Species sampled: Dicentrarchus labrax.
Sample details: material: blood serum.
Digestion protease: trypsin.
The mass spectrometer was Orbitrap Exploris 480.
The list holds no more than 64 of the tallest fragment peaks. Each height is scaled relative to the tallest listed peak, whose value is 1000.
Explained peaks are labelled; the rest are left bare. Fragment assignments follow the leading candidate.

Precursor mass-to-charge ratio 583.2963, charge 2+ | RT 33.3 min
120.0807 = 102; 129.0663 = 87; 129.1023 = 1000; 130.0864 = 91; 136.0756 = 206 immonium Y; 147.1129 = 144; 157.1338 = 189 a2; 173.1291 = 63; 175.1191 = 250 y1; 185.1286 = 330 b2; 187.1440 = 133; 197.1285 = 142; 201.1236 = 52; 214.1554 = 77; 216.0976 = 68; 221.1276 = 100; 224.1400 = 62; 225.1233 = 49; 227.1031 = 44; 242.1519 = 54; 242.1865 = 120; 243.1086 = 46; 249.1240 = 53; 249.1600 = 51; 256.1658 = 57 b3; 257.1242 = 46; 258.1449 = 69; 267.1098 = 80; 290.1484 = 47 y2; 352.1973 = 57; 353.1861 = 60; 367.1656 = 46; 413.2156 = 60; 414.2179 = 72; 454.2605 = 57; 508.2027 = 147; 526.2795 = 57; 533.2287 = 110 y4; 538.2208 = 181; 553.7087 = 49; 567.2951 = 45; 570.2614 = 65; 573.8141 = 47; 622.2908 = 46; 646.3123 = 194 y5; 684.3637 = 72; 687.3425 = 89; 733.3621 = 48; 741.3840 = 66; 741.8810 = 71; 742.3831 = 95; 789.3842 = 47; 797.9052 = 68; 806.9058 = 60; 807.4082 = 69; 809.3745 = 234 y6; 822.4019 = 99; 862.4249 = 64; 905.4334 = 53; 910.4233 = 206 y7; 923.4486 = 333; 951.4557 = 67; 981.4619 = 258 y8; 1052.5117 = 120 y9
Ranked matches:
1) LAATYINEDR (99%)
PTMs: none | Elemental formula: C50H80N14O18 | Theoretical neutral mass: 1164.5775 Da | Share of listed intensity explained: 30% | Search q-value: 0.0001 | Protein's organism: Dicentrarchus labrax | Neutral mass: 1164.578 Da | Residues the ladder does not order: N7-E8